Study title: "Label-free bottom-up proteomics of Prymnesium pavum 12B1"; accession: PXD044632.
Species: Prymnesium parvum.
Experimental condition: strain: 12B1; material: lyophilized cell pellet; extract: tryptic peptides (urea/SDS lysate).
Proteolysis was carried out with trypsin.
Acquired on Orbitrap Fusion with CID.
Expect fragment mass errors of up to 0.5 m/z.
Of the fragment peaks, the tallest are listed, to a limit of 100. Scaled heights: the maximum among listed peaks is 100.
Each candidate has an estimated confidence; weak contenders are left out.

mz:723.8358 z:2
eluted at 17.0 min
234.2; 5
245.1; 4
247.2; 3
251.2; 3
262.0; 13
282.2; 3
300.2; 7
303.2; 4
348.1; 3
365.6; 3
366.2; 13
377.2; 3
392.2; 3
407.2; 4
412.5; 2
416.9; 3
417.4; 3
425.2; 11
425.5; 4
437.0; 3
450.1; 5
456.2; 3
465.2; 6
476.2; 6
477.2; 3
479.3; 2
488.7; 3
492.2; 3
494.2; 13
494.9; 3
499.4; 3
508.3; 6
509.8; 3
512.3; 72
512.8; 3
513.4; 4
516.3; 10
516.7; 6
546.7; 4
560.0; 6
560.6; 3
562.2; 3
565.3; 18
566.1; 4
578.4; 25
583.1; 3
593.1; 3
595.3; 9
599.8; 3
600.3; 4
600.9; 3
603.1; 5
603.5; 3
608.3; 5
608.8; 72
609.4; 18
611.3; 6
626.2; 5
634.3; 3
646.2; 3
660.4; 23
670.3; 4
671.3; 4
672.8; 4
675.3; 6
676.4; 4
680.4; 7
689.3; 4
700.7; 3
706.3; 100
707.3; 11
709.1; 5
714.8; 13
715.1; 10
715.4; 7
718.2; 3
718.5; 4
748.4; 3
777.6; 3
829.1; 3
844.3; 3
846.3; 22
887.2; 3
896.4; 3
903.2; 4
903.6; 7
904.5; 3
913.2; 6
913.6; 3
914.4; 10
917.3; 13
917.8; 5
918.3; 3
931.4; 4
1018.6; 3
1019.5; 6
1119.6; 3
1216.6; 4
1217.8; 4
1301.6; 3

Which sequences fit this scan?
ETPTTAQDSPANSK
How sure: 0.99

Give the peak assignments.
y2 = 234.2, a3 = 300.2, y3 = 348.1, b5-H2O = 512.3, y5 = 516.3, y12(2+) = 608.8, precursor-H2O(2+) = 714.8, b8 = 844.3, y8 = 846.3, b9-NH3 = 914.4, y9 = 917.3, b9 = 931.4, y10 = 1018.6, y11 = 1119.6, y12 = 1216.6, y12+i = 1217.8

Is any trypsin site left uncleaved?
It has none.